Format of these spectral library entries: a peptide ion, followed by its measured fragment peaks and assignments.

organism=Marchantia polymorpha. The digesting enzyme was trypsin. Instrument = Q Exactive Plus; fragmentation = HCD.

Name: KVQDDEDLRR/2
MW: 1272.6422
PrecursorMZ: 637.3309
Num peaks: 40
100.992 11
101.093 10
102.055 12 immonium E
110.072 42
112.087 14 immonium R-NH3
112.282 10
118.291 11
118.621 9
129.103 59
136.075 14
140.935 11
175.119 85 y1
197.103 15
204.134 19
210.580 10
210.944 17
219.117 14
225.098 38
240.340 10
267.007 11
348.019 12
354.138 16
421.413 11
428.187 10
444.303 18 y3
471.254 14 b4
474.371 10
523.748 21 y8^2
573.283 20 y9^2
586.281 23 b5
605.309 23
607.311 11
609.337 15
619.320 26
619.800 13
628.322 96 prec-H2O^2
628.817 100 prec-NH3^2
688.377 19 y5
1066.716 13
1099.519 19 b9
P(correct): 95%

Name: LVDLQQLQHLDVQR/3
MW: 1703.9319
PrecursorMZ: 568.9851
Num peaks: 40
101.071 16 immonium Q
120.081 23
136.076 9
173.128 18
175.119 13 y1
183.149 14
185.165 100 a2
201.123 22 int DL-CO
211.144 8
213.159 25 b2
228.134 13 int VQ
229.118 10 int DL
242.149 8 int LQ
272.171 24
328.186 17 b3
357.177 9 int DLQ
373.172 8
402.245 17 y3
485.236 8 int DLQQ
517.271 13 y4
559.806 8 y9-H2O^2
560.298 13 y9-NH3^2
623.834 11 y10-H2O^2
624.329 22 y10-NH3^2
630.356 13 y5
632.840 11 y10^2
650.331 8
674.381 11
681.856 12
689.381 18 y11^2
738.387 17 y12-NH3^2
746.896 73 y12^2
767.415 30 y6
796.429 17 y13^2
877.459 11 y7-H2O
878.449 12 y7-NH3
895.472 19 y7
936.517 10
1008.556 14 y8
1136.619 11 y9
P(correct): 99%

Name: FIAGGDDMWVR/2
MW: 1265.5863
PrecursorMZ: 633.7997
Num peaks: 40
103.934 2
111.827 5
120.081 65 immonium F
129.065 2 int AG
129.102 6
136.075 3
147.113 2
157.133 3 int IA-CO
175.118 11 y1
183.112 3
185.128 2 int IA
200.139 2
201.122 2
207.112 3
211.106 2
228.133 5
233.146 2
233.164 96 a2
234.144 2
261.159 27 b2
274.186 4 y2
332.196 2 b3
365.186 2
460.264 3 y3
483.743 2
512.251 3
583.289 3
590.292 2
591.305 16 y4
661.321 2
706.332 10 y5
711.346 3
821.359 2 y6
824.429 5
878.381 8 y7
935.400 31 y8
1006.438 100 y9
1040.505 6
1119.525 3 y10
1154.547 2
P(correct): 99%

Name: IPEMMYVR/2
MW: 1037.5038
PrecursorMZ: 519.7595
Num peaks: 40
102.055 6 immonium E
110.071 5
120.081 16
129.102 12
130.086 5
136.076 9 immonium Y
147.113 9
149.045 8
167.055 33
173.128 19
175.119 16 y1
183.149 10 a2
199.107 26 int PE-CO
199.180 22
201.123 7
211.144 6 b2
215.139 4
223.064 4
227.102 38 int PE
227.175 13
239.094 9
274.186 5 y2
281.049 5
299.061 88
339.201 4
340.186 4 b3
344.976 17
356.219 4
358.141 8 int PEM
359.027 11
415.035 18
437.250 9 y3
454.210 7 y7-H2O^2
463.216 100 y7^2
568.289 22 y4
664.887 4
699.330 61 y5
713.419 6
828.372 61 y6
925.424 43 y7
P(correct): 99%

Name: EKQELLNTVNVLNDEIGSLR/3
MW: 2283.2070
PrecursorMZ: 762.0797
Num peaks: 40
101.071 23 immonium Q
120.081 74
129.102 28
175.119 13 y1
186.123 19
214.117 16
234.145 30
242.150 13
320.090 15
363.186 12
401.177 16
431.122 15
432.256 41 y4
469.748 13 b8-H2O^2
476.271 13
487.253 16
514.258 19
545.339 25 y5
613.329 67
674.382 27 y6
720.391 73
723.405 16 b6-H2O
732.403 16
741.409 13 b6
760.397 92
789.406 36 y7
845.482 17
846.487 17
849.431 17
873.480 43
903.450 100 y8
962.508 13
963.526 13
1001.539 14
1002.539 20
1016.536 70 y9
1115.596 13 y10
1169.608 12 b10
1229.647 51 y11
1282.603 16
P(correct): 99%

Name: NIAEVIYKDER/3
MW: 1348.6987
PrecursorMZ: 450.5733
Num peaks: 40
102.055 5 immonium E
104.053 6
120.081 10
129.102 28
136.076 17 immonium Y
141.102 16
155.118 20
157.133 7
173.092 17 int AE-CO
175.118 16 y1
183.112 21
185.165 10
200.139 100 a2
201.086 43 int AE
201.123 8 int EV-CO
217.136 8
221.128 8
228.134 12 b2
229.117 6 int EV
265.117 9
300.154 31 int AEV
304.161 70 y2
355.676 11 y5^2
407.742 7
412.218 19 y6^2
413.239 6 int IAEV
415.886 28
419.188 20 y3
439.221 31
461.752 23 y7^2
493.229 8
517.266 10 y8-H2O^2
526.273 10 y8^2
532.270 6
547.282 22 y4
561.791 39 y9^2
710.344 57 y5
819.419 11
823.428 33 y6
922.498 16 y7
P(correct): 99%